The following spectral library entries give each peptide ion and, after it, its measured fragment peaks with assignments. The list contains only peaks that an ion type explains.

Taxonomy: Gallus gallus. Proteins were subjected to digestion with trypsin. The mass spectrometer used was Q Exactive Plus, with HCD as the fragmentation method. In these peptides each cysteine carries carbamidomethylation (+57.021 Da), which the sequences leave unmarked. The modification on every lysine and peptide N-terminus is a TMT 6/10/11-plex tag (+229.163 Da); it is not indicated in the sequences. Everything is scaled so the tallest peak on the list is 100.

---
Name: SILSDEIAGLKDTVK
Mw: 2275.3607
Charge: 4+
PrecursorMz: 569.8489
m_z: [874.4584, 745.4269, 645.4158, 609.8898, 581.3696, 543.3655, 475.3446, 430.2823, 376.2755, 230.1701, 102.0548]
int: [38, 27, 18, 26, 11, 10, 11, 14, 100, 42, 14]
ion: ["b6", "b5", "y8(2+)", "y7(2+)", "y6(2+)", "b3", "y2", "b2", "y1", "tag ion", "immonium E"]
Probability: 0.99